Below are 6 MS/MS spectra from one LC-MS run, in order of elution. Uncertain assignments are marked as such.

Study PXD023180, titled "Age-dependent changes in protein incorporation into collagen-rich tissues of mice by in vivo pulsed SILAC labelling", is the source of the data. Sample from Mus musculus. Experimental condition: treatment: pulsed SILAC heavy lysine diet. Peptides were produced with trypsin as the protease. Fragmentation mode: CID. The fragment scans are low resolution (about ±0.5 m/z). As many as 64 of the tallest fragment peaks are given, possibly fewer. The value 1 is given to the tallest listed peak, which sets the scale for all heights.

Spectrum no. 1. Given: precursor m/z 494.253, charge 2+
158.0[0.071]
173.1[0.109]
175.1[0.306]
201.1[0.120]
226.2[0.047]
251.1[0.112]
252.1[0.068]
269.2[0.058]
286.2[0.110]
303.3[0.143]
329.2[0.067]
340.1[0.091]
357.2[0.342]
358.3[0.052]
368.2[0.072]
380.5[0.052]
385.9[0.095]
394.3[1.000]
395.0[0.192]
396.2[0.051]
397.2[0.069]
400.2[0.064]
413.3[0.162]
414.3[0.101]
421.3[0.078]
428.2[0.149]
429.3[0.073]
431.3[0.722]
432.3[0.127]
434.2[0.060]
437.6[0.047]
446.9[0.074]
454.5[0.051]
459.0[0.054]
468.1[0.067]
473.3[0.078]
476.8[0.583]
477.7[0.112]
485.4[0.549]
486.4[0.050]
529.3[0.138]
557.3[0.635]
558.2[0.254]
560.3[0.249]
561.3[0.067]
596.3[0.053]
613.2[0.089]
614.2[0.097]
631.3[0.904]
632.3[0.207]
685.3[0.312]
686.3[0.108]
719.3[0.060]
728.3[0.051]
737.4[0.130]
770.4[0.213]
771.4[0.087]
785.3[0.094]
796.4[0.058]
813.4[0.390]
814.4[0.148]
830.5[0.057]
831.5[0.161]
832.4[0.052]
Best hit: AERAEQQR
P(correct): 99%
Mods: none | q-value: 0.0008
Ion assignments: 158.0 is y(1)-NH3, 173.1 is a(2), 175.1 is y(1), 201.1 is b(2), 286.2 is y(2)-NH3, 303.3 is y(2), 329.2 is a(3), 340.1 is b(3)-NH3, 357.2 is b(3), 358.3 is b(3) M+1, 394.3 is y(6)++, 413.3 is y(3)-H2O, 428.2 is b(4), 431.3 is y(3), 432.3 is y(3) M+1, 485.4 is prec-H2O++, 529.3 is a(5), 557.3 is b(5), 558.2 is b(5) M+1, 560.3 is y(4), 561.3 is y(4) M+1, 631.3 is y(5), 632.3 is y(5) M+1, 685.3 is b(6), 686.3 is b(6) M+1, 770.4 is y(6)-NH3, 771.4 is y(6)-NH3 M+1, 796.4 is b(7)-NH3, 813.4 is b(7), 814.4 is b(7) M+1

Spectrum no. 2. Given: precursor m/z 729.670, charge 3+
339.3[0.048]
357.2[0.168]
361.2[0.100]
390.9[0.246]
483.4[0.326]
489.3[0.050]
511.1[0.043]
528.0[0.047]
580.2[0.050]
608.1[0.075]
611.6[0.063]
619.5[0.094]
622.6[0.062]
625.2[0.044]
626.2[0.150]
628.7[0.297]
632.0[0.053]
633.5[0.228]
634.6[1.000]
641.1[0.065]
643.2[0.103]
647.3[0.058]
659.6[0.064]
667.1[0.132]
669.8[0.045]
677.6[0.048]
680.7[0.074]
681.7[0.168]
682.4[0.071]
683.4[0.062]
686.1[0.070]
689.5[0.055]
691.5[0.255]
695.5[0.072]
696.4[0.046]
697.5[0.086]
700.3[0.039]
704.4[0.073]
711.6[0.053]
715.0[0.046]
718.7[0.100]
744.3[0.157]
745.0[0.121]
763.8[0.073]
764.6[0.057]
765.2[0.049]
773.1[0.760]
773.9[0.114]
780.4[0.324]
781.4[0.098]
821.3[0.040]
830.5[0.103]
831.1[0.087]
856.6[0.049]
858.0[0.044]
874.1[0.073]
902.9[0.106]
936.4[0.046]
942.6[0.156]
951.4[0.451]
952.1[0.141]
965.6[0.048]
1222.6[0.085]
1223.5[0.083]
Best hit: DGNPGSDGPPGRDGQPGHKGER
P(correct): 99%
Mods: none | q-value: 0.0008
Ion assignments: 361.2 is y(3), 390.9 is y(7)++, 483.4 is y(9)++, 489.3 is y(4), 625.2 is b(7)-H2O, 626.2 is b(7)-NH3 or y(5), 634.6 is y(19)+++, 643.2 is b(7), 647.3 is y(12)++, 691.5 is y(21)+++, 700.3 is b(8), 704.4 is b(15)++, 773.1 is y(15)++, 780.4 is y(7), 830.5 is y(16)++, 874.1 is y(17)++, 902.9 is y(18)++, 942.6 is b(20)++, 951.4 is b(11), 965.6 is y(9), 1222.6 is b(13), 1223.5 is b(13) M+1

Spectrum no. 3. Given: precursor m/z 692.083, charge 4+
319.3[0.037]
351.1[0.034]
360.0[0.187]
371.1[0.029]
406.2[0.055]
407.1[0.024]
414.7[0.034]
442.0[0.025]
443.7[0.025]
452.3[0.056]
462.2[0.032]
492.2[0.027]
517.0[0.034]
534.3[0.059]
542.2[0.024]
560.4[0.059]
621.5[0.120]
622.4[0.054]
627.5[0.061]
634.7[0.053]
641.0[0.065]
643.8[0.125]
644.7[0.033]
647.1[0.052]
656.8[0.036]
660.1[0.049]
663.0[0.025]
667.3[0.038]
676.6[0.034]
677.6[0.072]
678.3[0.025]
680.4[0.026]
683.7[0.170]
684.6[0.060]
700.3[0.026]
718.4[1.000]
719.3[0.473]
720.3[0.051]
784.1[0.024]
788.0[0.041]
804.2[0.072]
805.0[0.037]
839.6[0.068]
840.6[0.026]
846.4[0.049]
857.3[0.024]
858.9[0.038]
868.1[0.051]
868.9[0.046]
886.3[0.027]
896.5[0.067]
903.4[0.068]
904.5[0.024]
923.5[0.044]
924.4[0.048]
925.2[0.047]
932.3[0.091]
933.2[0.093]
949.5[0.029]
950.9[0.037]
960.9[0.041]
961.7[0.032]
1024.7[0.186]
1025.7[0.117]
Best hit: GRPQGPSQDSSRQPQAGQGQPSQSGSR
P(correct): 99%
Mods: none | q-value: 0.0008
Ion assignments: 360.0 is y(7)++, 406.2 is y(4), 534.3 is y(5), 680.4 is b(7), 683.7 is b(20)+++, 700.3 is y(7)-H2O, 718.4 is y(7), 719.3 is y(7) M+1, 846.4 is y(8), 903.4 is y(9), 904.5 is y(9) M+1, 932.3 is b(18)++, 1024.7 is b(20)++

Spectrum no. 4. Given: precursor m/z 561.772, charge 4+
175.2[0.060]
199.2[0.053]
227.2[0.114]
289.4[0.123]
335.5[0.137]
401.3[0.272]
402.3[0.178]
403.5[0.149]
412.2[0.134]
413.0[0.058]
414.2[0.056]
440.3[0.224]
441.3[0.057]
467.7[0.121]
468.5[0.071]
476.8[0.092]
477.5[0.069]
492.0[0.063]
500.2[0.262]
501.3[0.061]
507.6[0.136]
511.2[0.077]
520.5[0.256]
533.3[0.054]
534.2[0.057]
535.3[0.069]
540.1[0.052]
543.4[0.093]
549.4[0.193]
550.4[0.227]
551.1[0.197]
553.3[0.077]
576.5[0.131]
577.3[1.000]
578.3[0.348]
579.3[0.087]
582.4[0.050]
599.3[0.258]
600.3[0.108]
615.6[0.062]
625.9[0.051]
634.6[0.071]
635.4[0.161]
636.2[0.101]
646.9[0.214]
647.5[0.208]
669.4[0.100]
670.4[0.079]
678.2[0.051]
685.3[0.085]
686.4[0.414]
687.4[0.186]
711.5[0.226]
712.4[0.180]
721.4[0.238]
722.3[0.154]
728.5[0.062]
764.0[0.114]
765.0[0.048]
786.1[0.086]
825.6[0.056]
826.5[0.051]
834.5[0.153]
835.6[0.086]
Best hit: RSPVHPESSEGEEHSVVPER
P(correct): 99%
Mods: none | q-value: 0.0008
Ion assignments: 175.2 is y(1), 289.4 is b(5)++, 401.3 is y(3), 440.3 is b(4), 441.3 is b(4) M+1, 476.8 is y(8)++, 500.2 is y(4), 501.3 is y(4) M+1, 577.3 is b(5), 578.3 is b(5) M+1, 599.3 is y(5), 600.3 is y(5) M+1, 646.9 is b(12)++, 686.4 is y(6), 687.4 is y(6) M+1, 711.5 is b(13)++, 721.4 is y(13)++, 786.1 is y(14)++, 834.5 is y(15)++

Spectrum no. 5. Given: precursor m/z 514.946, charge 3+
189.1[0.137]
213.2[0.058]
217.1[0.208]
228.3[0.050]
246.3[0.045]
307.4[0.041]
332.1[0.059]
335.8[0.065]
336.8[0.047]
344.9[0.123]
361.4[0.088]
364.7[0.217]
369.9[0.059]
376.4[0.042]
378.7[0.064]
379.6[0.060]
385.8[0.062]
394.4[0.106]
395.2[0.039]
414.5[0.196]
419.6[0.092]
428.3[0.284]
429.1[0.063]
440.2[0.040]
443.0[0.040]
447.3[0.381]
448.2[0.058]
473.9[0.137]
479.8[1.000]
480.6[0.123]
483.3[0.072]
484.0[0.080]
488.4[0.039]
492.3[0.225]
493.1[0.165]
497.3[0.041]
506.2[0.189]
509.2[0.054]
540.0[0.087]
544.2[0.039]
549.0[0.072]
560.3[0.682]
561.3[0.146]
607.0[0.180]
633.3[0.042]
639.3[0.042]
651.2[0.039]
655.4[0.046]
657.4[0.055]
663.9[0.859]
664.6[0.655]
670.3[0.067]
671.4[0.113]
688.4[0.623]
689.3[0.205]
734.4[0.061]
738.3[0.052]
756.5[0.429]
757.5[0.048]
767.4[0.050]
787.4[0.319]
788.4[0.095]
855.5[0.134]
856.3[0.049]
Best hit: SENGRLVVQIDNAK
P(correct): 99%
Mods: none | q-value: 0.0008
Ion assignments: 189.1 is a(2), 217.1 is b(2), 332.1 is y(3), 344.9 is y(6)++, 378.7 is b(7)++, 394.4 is y(7)++, 428.3 is b(8)++, 447.3 is y(4), 448.2 is y(4) M+1, 492.3 is b(9)++, 540.0 is b(10)-H2O++, 544.2 is b(5), 549.0 is b(10)++, 560.3 is y(5), 561.3 is y(5) M+1, 607.0 is y(11)++, 657.4 is b(6), 671.4 is y(6)-NH3, 688.4 is y(6), 689.3 is y(6) M+1, 756.5 is b(7), 757.5 is b(7) M+1, 787.4 is y(7), 788.4 is y(7) M+1, 855.5 is b(8)

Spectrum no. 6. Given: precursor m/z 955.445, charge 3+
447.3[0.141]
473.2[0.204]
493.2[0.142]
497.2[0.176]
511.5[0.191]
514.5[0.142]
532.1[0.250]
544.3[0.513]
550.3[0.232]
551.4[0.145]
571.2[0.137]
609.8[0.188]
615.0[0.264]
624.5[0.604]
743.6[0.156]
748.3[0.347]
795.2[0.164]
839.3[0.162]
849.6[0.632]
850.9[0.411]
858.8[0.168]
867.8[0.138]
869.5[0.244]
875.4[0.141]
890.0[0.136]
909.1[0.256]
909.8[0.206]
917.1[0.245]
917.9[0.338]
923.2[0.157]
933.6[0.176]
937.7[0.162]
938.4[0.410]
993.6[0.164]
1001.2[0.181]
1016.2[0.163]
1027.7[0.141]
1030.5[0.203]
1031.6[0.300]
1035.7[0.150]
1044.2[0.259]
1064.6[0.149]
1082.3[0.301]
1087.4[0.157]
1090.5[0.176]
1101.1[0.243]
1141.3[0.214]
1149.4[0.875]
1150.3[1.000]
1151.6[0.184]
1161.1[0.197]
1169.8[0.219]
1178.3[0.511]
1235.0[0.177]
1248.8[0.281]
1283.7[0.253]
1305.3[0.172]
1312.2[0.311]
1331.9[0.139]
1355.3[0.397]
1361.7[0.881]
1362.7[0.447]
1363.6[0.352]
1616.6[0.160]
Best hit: unknown